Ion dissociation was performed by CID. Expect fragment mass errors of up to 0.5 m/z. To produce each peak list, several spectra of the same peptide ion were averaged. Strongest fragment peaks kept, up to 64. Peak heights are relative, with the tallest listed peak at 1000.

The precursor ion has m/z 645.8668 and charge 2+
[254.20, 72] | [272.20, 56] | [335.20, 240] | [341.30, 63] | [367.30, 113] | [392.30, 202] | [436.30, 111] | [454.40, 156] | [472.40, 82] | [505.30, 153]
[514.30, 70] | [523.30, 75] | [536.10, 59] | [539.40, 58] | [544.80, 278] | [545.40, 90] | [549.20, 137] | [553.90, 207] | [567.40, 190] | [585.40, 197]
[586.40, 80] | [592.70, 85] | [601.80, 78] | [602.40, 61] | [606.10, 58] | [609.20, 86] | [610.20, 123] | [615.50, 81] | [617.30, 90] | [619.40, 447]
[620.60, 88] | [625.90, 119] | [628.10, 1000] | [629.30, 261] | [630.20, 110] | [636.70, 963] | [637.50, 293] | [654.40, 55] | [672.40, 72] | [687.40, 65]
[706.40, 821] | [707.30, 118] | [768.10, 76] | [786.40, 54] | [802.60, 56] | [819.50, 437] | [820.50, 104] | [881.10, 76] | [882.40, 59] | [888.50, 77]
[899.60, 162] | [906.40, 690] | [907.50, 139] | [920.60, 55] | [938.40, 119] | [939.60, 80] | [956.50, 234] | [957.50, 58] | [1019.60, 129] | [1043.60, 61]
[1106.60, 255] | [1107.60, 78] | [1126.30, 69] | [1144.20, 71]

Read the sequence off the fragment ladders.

Taking the precursor at m/z 645.8668 with its charge of 2+, we get a neutral mass of 1289.719 Da.

y series, C-terminal residue first, counted from water plus a proton (19.018):
y? 335.20: +316.18 = residues left unassigned
y? 392.30: +57.10 = G
y? 505.30: +113.00 = L/I
y? 619.40: +114.10 = N
y? 706.40: +87.00 = S
y? 819.50: +113.10 = L/I
y? 906.40: +86.90 = S
y? 1019.60: +113.20 = L/I
y? 1106.60: +87.00 = S
MH+ minus the last y ion: 184.13 = a gap that may be A + L/I, or P + S (this step gives no order)

b fragments, read from the N-terminus, starting with one proton (1.007):
b? 272.20: +271.19 = a gap that may be D + R (this step gives no order)
b? 472.40: +200.20 = a gap that may be A + E, or C + P, or L/I + S, or T + V (this step gives no order)
b? 585.40: +113.00 = L/I
b? 672.40: +87.00 = S
b? 786.40: +114.00 = N
b? 899.60: +113.20 = L/I
b? 956.50: +56.90 = G
b? 1043.60: +87.10 = S
Step from the last b ion to MH+ less water: 229.12 = a gap that may be D + N, or K/Q + T (this step gives no order)

Combined: [gap 184.13]SLSLSNLGS[gap 229.12]. These steps give only the mass of each gap. Any L could be I.

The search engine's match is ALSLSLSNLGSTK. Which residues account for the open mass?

The gap of 184.13 is AL, calculated 184.121.
The gap of 229.12 is TK, calculated 229.143.
The peptide's calculated mass is 1289.719 Da.

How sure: very high
Assigned peaks: 254.20: b3-H2O; 272.20: b3; 335.20: y3; 367.30: b4-H2O; 392.30: y4; 472.40: b5; 505.30: y5; 553.90: y11 2+; 567.40: b6-H2O; 585.40: b6; 586.40: b6 13C; 602.40: y6-NH3; 619.40: y6; 620.60: y6 13C; 636.70: precursor-H2O 2+; 654.40: b7-H2O; 672.40: b7; 706.40: y7; 707.30: y7 13C; 786.40: b8; 819.50: y8; 820.50: y8 13C; 888.50: y9-H2O; 899.60: b9; 906.40: y9; 907.50: y9 13C; 956.50: b10; 957.50: b10 13C; 1019.60: y10; 1043.60: b11; 1106.60: y11; 1107.60: y11 13C